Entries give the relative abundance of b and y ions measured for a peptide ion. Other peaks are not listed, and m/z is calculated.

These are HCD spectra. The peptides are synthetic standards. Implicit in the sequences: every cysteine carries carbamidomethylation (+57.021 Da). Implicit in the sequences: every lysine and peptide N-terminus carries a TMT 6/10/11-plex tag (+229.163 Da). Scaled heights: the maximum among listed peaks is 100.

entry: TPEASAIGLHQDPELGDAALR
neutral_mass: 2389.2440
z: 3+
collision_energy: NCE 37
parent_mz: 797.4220
mz: [175.119,288.203,331.218,430.277,545.304,557.313,602.326,603.838,628.350,661.328,667.867,715.382,725.380,746.381,786.419,838.442,844.452,899.504,941.505,956.525,1016.513,1056.532,1069.609,1108.573,1184.591,1321.650,1434.734,1491.755]
intensity: [31,3,21,31,2,5,10,7,7,9,5,27,16,2,36,6,5,13,100,42,4,19,30,5,14,6,3,4]
assignment: ["y1","y2","b1","y4","y5","b3","y6","b10²⁺","b4","y12²⁺","b11²⁺","b5","b12²⁺","y14²⁺","b6","y16²⁺","y8","b7","y9","b8","b18²⁺","y10","b9","b20²⁺","y11","y12","y13","y14"]

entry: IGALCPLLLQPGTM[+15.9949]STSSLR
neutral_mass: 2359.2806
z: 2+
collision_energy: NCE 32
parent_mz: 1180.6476
mz: [175.119,288.203,343.254,375.235,400.276,462.267,471.313,563.315,584.397,650.347,744.428,797.382,841.480,954.564,1052.504,1067.648,1293.647,1308.791,1616.868,1776.898]
intensity: [20,5,57,5,25,7,65,6,77,8,100,1,3,26,34,35,7,30,7,2]
assignment: ["y1","y2","b1","y3","b2","y4","b3","y5","b4","y6","b5","y7","b6","b7","y10","b8","y12","b10","y15","y16"]

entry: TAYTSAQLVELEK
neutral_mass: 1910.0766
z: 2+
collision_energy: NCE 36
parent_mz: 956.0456
mz: [331.218,376.276,402.255,505.318,565.318,618.402,666.366,747.445,753.398,824.435,846.513,952.494,959.597,1065.578,1087.656,1158.693,1164.646,1245.725,1293.689,1406.773]
intensity: [25,100,19,28,27,22,19,29,16,18,24,35,15,27,9,10,21,15,17,8]
assignment: ["b1","y1","b2","y2","b3","y3","b4","y4","b5","b6","y5","b7","y6","b8","y7","y8","b9","y9","b10","b11"]

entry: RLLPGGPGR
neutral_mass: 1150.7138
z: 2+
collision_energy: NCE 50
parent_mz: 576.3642
mz: [175.119,232.140,270.648,329.193,355.250,383.760,386.215,386.271,412.271,443.236,499.355,540.289,612.439,653.373,766.457,823.535]
intensity: [100,3,3,9,4,6,7,43,6,10,8,43,7,11,16,9]
assignment: ["y1","y2","y6²⁺","y3","b4²⁺","b5²⁺","y4","b1","b6²⁺","y5","b2","y6","b3","y7","y8","b6"]

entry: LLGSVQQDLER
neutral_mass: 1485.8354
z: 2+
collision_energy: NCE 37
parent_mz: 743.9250
mz: [175.119,304.162,343.254,417.246,456.338,513.360,516.259,532.273,600.392,660.331,699.460,788.390,827.519,887.458,955.577,974.490,1031.512,1070.604,1144.596,1183.688,1312.731]
intensity: [80,8,90,100,35,20,1,10,50,6,45,10,31,9,11,11,59,57,73,8,19]
assignment: ["y1","y2","b1","y3","b2","b3","y9²⁺","y4","b4","y5","b5","y6","b6","y7","b7","y8","y9","b8","y10","b9","b10"]

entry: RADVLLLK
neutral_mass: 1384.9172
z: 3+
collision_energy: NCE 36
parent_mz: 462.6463
mz: [193.639,229.158,286.671,336.206,376.276,386.271,392.748,449.290,489.360,505.832,572.335,602.444,671.404,715.528,784.488,814.596,897.572,1010.656]
intensity: [3,1,100,13,30,1,21,12,39,2,9,21,7,7,10,11,6,2]
assignment: ["b1²⁺","b2²⁺","b3²⁺","b4²⁺","y1","b1","b5²⁺","b6²⁺","y2","b7²⁺","b3","y3","b4","y4","b5","y5","b6","b7"]

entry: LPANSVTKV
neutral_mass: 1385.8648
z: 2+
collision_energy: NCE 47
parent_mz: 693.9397
mz: [343.254,440.307,475.344,511.344,576.392,625.387,675.460,712.419,762.492,811.488,876.535,912.535,947.572,1044.625]
intensity: [100,8,29,7,42,9,9,10,9,3,7,1,4,13]
assignment: ["b1","b2","y2","b3","y3","b4","y4","b5","y5","b6","y6","b7","y7","y8"]

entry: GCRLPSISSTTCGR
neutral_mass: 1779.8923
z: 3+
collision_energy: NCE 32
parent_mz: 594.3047
mz: [175.119,232.140,287.192,302.165,358.707,392.171,447.222,450.750,493.219,507.292,533.253,550.808,603.323,644.848,681.298,695.372,716.407,768.331,775.387,803.898,881.415,968.447,1065.499,1178.583]
intensity: [51,7,4,70,39,7,21,30,18,19,16,25,11,37,39,49,14,100,37,58,35,23,75,18]
assignment: ["y1","y2","b1","b3²⁺","b4²⁺","y3","b2","b6²⁺","y4","b7²⁺","y10²⁺","b8²⁺","b3","b10²⁺","y6","b11²⁺","b4","y7","b12²⁺","b13²⁺","y8","y9","y10","y11"]

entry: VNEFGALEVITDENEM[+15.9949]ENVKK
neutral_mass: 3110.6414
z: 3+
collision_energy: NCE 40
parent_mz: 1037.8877
mz: [329.239,367.270,376.276,416.805,443.282,473.826,538.347,572.324,611.865,719.393,733.408,733.534,776.414,797.929,832.602,847.451,946.645,960.535,1075.688,1089.578,1188.646,1301.730,1402.778,1517.805,1760.890]
intensity: [32,5,37,5,24,10,8,51,2,29,2,30,52,1,10,100,14,40,10,88,38,14,7,9,3]
assignment: ["b1","y2²⁺","y1","y3²⁺","b2","y4²⁺","y5²⁺","b3","y6²⁺","b4","y8²⁺","y2","b5","y9²⁺","y3","b6","y4","b7","y5","b8","b9","b10","b11","b12","b14"]